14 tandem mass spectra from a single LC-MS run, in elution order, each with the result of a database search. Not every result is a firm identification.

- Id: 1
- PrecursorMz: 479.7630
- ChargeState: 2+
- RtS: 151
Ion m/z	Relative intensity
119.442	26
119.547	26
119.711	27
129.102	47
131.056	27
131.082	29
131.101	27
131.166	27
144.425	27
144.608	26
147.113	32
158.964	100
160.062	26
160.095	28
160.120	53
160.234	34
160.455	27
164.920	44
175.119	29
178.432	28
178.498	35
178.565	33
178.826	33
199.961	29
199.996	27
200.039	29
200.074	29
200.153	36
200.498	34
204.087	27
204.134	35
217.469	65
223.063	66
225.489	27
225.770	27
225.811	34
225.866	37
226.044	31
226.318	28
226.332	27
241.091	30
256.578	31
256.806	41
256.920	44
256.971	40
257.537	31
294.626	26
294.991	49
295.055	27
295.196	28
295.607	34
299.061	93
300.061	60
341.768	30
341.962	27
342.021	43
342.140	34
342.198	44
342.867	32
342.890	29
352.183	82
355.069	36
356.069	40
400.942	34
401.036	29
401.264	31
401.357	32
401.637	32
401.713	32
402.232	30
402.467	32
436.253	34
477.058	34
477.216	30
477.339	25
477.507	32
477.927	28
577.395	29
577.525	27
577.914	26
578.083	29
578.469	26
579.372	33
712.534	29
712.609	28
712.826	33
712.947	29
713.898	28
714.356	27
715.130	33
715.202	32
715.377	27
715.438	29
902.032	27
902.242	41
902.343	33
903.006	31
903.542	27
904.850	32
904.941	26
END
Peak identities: nothing assigned
Candidate: unassigned

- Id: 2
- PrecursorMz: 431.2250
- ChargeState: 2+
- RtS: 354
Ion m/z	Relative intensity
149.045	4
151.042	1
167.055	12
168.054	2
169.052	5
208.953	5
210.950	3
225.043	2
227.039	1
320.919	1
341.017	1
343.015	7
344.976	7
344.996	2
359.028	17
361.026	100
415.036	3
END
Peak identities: nothing assigned
Candidate: SGGAVSAQGK
Chance of being right: 45%
Close rivals: other [55%]

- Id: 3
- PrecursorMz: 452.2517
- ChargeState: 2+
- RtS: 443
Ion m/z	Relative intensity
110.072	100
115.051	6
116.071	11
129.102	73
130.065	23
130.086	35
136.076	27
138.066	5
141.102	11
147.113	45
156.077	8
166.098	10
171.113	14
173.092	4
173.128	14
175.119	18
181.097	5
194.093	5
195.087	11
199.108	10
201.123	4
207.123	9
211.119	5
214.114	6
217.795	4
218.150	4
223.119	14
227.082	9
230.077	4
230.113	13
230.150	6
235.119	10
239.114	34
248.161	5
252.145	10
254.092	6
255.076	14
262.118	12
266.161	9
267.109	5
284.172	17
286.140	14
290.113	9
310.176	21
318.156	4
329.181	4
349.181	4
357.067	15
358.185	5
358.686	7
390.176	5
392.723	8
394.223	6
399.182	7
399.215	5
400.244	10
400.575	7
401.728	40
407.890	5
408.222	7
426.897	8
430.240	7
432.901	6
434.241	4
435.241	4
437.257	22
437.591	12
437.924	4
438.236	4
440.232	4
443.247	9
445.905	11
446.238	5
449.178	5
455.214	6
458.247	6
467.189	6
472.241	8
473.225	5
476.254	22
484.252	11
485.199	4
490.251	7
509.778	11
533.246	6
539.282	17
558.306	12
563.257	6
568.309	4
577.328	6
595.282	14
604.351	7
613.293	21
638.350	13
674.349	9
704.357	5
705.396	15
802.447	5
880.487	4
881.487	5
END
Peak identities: y1 (147.113); y2 (248.161); y4 (476.254); y5 (604.351); y6 (705.396); y7 (802.447); y7²⁺ (401.728); b2 (199.108); y1-H2O (129.102); y1-NH3 (130.086); y2-H2O (230.150); y4-H2O (458.247); y7-H2O²⁺ (392.723); b2-H2O (181.097); a2 (171.113); prec-H2O²⁺ (443.247)
Candidate: TPTKPMTK
Chance of being right: 95%
Modifications: none; Calculated mass: 902.4895 Da; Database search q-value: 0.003

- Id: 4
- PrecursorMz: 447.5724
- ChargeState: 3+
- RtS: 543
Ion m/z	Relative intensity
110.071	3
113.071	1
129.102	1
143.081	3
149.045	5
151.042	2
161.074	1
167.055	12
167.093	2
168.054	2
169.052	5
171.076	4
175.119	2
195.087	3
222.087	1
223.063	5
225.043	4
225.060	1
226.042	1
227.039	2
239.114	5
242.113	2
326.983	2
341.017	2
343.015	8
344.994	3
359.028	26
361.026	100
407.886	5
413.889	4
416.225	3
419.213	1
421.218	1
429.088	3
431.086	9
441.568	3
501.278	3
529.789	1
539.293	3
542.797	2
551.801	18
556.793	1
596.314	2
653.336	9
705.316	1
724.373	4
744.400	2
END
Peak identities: y1 (175.119); y7 (744.400); y9²⁺ (501.278); y10²⁺ (551.801); y11³⁺ (413.889); b2 (239.114); y10-H2O²⁺ (542.797); prec-H2O³⁺ (441.568); imm(H) (110.071)
Candidate: THTTRPNSALSR
Chance of being right: 80%
Close rivals: other [20%]

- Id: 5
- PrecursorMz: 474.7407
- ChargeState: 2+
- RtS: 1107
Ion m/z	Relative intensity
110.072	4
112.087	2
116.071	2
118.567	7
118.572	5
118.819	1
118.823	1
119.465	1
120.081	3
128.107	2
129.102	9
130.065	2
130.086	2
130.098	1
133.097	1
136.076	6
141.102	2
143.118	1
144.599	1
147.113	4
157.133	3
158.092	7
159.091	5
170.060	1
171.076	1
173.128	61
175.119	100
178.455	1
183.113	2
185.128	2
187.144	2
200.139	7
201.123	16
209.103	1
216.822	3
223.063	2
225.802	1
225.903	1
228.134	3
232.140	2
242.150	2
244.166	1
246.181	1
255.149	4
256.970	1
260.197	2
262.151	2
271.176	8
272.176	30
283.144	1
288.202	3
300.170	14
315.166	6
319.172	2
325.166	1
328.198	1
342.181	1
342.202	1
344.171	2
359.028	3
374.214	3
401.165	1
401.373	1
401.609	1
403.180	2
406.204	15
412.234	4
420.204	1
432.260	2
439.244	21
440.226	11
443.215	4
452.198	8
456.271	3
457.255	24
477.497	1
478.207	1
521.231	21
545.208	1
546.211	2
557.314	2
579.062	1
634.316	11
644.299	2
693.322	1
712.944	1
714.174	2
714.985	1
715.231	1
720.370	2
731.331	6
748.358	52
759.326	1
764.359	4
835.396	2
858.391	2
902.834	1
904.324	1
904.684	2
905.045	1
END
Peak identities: y1 (175.119); y2 (232.140); y3 (319.172); y4 (406.204); y5 (521.231); y6 (634.316); y7 (748.358); b2 (201.123); b3 (315.166); y1-NH3 (158.092); y7-NH3 (731.331); b2-H2O (183.113); a2 (173.128); int(NI-CO) (200.139); int(NI) (228.134); int(IDSS) (403.180); imm(R-NH3) (112.087)
Candidate: TVNIDSSGR
Chance of being right: 98%
Modifications: none; Calculated mass: 947.4672 Da; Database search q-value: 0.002

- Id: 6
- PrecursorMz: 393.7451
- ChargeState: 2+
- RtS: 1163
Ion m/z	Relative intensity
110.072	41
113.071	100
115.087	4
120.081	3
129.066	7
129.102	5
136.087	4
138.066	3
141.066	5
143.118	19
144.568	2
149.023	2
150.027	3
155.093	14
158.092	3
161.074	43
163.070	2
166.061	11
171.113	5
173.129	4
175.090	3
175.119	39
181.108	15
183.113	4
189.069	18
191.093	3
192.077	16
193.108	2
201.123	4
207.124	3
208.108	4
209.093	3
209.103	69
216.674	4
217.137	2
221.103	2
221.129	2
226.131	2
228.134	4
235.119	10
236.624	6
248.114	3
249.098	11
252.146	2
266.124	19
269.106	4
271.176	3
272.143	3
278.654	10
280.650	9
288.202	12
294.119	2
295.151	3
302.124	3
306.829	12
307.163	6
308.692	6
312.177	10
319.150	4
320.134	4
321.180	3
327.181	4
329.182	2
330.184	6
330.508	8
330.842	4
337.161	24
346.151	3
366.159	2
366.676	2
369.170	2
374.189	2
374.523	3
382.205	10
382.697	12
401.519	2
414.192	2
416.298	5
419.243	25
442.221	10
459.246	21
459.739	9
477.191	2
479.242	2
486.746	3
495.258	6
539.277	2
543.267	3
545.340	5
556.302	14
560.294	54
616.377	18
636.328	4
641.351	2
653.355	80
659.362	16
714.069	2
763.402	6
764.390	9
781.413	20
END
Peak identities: nothing assigned
Candidate: unassigned

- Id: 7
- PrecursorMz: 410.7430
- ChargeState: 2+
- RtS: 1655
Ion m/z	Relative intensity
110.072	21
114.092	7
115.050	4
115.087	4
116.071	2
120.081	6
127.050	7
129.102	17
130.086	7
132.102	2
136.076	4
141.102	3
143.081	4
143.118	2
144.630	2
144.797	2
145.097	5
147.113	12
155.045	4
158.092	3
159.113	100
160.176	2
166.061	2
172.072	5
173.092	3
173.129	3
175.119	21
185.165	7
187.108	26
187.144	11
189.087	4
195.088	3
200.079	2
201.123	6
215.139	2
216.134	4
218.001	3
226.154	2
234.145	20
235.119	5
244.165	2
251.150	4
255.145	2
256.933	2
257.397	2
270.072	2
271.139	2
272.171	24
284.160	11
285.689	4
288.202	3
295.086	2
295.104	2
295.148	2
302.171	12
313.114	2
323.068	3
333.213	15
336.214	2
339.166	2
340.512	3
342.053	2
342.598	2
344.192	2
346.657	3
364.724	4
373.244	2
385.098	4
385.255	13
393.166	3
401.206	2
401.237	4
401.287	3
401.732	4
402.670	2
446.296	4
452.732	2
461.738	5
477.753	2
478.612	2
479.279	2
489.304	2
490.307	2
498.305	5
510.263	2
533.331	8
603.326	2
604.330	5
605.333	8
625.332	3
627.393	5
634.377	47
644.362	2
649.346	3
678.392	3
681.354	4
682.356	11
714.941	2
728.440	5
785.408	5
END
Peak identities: y1 (147.113); y2 (234.145); y3 (333.213); y4 (446.296); y5 (533.331); y6 (634.377); b2 (187.108); y1-H2O (129.102); y1-NH3 (130.086); y2-H2O (216.134); y4-NH3²⁺ (215.139); a2 (159.113); int(TSI-H2O) (284.160); int(TSI) (302.171); int(VTSI) (401.237)
Candidate: SVTSIVSK
Chance of being right: 95%
Modifications: none; Calculated mass: 819.4702 Da; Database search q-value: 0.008

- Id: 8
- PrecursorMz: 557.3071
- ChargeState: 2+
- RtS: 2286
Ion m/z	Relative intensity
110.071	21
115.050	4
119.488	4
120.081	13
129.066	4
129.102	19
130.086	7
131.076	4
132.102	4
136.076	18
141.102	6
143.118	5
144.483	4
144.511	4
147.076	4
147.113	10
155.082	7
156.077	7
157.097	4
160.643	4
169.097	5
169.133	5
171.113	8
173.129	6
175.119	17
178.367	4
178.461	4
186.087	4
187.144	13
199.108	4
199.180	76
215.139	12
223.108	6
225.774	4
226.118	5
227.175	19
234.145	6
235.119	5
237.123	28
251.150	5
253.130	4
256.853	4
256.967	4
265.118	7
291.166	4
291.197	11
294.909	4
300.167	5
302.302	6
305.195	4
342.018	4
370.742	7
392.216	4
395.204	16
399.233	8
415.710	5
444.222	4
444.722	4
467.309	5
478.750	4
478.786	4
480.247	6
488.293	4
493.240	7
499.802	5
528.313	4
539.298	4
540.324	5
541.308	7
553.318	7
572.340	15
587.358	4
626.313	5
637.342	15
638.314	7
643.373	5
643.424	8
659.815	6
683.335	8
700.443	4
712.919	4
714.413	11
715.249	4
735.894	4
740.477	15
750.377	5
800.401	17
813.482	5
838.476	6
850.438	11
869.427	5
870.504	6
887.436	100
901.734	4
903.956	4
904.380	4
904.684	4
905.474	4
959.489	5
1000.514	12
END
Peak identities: y1 (175.119); y3 (395.204); y4 (637.342); y5 (800.401); y6 (887.436); y6²⁺ (444.222); y7 (1000.514); b2 (227.175); y6-H2O (869.427); a2 (199.180); int(SYK[GG]) (493.240); imm(Y) (136.076)
Candidate: LLSYK[GG]GYR
Chance of being right: 95%
Modifications: a diglycine remnant of ubiquitin on K5; Calculated mass: 1112.5978 Da; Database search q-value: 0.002

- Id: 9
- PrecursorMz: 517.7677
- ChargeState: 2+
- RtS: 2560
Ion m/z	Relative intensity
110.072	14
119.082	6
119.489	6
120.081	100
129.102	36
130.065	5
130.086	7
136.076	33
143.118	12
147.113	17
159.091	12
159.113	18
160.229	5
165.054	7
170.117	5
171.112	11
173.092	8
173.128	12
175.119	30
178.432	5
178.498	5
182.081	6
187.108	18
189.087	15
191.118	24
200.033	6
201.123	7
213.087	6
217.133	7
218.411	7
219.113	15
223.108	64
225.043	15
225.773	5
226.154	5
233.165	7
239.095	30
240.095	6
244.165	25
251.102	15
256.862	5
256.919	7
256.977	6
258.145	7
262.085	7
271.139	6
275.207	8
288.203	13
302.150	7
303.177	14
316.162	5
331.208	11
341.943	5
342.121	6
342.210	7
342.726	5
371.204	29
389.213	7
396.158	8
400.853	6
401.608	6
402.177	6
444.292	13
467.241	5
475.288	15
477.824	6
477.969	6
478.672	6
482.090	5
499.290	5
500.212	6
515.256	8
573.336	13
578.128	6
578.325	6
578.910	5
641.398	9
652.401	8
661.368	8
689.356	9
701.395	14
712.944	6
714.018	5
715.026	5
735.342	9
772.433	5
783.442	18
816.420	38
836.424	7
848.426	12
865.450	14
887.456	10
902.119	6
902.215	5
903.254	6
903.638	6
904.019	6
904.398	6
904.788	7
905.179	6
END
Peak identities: y1 (175.119); y3 (331.208); y4 (444.292); y5 (573.336); y6 (701.395); y7 (816.420); y8 (887.456); b2 (219.113); a2 (191.118); imm(F) (120.081)
Candidate: FADQEIGVR
Chance of being right: 98%
Modifications: none; Calculated mass: 1033.5193 Da; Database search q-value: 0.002

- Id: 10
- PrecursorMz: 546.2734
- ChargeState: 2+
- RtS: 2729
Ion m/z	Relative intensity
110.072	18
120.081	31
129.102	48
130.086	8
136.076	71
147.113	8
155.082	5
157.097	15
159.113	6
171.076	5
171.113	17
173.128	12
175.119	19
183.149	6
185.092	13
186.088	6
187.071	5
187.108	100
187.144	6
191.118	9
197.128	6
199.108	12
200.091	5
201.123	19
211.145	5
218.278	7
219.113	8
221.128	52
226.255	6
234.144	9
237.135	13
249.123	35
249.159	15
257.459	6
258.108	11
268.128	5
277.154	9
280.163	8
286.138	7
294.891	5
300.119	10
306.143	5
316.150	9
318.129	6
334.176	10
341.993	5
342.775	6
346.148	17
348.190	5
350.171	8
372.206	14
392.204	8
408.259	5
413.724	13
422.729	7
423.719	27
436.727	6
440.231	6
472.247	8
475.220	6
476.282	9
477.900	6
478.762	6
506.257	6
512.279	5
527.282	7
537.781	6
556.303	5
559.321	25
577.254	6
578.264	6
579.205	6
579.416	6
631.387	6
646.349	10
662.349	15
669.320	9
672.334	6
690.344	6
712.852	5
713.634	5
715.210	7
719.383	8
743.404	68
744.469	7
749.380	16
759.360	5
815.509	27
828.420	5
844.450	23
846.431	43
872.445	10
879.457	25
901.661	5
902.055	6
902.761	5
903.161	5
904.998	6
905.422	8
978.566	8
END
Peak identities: nothing assigned
Candidate: no confident match
Several fragments fit a peptide of similar m/z: TFTPSPSLSR/2 at m/z 546.79, with y1 (175.119); b2 (249.123); b3 (350.171); y5 (559.321); y6 (646.349); y7 (743.404); y8 (844.450)

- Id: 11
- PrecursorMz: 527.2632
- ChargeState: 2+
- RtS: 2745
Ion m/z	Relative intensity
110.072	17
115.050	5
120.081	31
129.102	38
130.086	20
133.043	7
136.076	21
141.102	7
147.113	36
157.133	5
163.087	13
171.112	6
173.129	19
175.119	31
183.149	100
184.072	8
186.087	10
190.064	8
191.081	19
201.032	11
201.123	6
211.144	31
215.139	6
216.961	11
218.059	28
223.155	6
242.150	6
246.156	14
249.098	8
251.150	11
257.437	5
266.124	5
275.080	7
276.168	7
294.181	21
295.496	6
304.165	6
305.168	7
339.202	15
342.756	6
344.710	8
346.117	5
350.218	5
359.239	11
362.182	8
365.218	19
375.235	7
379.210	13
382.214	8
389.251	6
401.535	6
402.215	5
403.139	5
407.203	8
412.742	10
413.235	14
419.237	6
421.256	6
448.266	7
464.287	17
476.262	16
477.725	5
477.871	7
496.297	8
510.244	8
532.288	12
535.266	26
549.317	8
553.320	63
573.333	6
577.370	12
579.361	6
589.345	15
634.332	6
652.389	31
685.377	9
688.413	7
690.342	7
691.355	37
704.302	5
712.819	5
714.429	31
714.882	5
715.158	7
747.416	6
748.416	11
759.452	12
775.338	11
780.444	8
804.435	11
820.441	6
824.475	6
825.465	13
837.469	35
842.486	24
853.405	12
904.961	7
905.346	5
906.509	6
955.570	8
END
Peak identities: nothing assigned
Candidate: unassigned
Several fragments fit a peptide of similar m/z: PIQHIVAFK/2 at m/z 526.82, with y1 (147.113); b2 (211.144); y2 (294.181); b3 (339.202); y3 (365.218); y4 (464.287); b4 (476.262); y5 (577.370); b5 (589.345); b6 (688.413); y6 (714.429); b7 (759.452); y7 (842.486); y8 (955.570)

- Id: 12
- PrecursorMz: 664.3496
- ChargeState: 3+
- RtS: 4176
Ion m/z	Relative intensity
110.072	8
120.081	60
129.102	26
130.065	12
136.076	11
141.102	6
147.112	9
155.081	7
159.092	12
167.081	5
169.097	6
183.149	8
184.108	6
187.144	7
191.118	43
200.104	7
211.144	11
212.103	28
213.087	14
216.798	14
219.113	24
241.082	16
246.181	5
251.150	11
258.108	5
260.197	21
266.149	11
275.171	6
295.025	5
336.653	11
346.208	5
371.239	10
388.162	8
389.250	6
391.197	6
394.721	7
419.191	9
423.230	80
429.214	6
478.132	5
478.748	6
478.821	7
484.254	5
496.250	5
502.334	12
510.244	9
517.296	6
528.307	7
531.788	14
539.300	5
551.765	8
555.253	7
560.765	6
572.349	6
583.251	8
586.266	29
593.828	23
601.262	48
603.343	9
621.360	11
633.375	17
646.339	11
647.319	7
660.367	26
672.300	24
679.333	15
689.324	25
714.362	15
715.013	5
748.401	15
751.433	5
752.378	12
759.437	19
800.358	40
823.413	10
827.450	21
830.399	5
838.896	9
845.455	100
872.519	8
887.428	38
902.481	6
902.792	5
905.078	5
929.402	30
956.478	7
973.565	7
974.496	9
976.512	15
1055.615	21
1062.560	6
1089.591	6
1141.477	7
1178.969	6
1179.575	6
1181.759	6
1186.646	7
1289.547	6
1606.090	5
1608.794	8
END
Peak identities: nothing assigned
Candidate: unassigned

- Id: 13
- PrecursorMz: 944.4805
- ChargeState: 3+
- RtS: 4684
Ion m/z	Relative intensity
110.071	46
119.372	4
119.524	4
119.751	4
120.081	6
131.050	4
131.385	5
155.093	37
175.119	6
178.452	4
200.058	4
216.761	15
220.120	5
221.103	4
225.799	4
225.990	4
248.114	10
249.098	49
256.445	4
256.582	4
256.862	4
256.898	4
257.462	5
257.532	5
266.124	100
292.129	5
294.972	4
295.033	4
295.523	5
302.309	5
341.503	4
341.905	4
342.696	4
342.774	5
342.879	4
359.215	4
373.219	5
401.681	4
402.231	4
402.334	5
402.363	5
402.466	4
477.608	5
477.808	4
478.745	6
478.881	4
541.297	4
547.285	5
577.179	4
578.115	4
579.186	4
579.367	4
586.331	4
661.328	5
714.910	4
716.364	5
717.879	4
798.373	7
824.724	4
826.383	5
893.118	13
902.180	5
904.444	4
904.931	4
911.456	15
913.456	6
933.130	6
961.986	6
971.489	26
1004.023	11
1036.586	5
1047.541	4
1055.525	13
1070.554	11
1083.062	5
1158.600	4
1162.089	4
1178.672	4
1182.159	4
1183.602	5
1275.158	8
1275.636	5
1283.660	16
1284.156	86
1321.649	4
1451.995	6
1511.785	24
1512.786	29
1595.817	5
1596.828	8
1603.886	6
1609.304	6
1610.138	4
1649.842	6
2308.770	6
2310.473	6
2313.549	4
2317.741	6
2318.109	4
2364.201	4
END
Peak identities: y1 (175.119); y3 (373.219); y9 (971.489); y10 (1070.554); y15 (1511.785); y25²⁺ (1283.660); b2 (266.124); b8 (826.383); b2-H2O (248.114); b2-NH3 (249.098); int(PGSSIV) (541.297); imm(H) (110.071); imm(F) (120.081); y15 iso1 (1512.786)
Candidate: HQPFSAASPLFHPGSSIVPTQNGTPTR
Chance of being right: 80%
Close rivals: other [20%]

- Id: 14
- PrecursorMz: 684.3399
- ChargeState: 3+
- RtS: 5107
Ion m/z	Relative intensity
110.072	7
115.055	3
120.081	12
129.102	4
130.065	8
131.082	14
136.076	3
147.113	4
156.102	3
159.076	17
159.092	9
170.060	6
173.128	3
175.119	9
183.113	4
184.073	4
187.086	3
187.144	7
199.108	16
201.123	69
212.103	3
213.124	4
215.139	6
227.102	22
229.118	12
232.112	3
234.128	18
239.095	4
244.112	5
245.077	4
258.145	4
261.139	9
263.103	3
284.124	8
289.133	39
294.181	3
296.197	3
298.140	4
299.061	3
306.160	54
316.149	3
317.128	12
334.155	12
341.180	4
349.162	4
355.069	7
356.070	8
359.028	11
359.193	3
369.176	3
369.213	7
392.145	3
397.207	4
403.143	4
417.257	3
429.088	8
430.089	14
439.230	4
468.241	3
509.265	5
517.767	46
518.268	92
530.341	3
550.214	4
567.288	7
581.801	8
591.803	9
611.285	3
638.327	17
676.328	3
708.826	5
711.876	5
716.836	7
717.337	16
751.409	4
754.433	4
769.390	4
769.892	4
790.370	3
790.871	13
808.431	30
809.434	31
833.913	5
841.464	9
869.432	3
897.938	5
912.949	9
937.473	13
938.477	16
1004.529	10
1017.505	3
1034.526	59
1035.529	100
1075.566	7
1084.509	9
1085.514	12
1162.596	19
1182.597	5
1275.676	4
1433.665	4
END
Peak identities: y1 (147.113); y2 (294.181); y8 (1084.509); y9²⁺ (611.285); y11²⁺ (716.836); y12²⁺ (790.370); b2 (159.076); b3 (258.145); b4 (359.193); y1-H2O (129.102); b4-H2O (341.180); a2 (131.082); imm(H) (110.072); imm(F) (120.081); imm(Y) (136.076); imm(W) (159.092); y8 iso1 (1085.514)
Candidate: SAVTLFPNHPEYWNTFK
Chance of being right: 90%
Modifications: none; Calculated mass: 2049.9949 Da; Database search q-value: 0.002

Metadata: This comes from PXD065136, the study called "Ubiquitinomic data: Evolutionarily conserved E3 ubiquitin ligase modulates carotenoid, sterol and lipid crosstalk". The sample was obtained from Phaffia rhodozyma. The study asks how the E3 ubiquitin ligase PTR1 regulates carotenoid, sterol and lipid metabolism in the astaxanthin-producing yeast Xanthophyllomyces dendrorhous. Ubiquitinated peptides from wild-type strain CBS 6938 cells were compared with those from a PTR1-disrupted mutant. The protease here was trypsin. Setup: Q Exactive HF-X, HCD.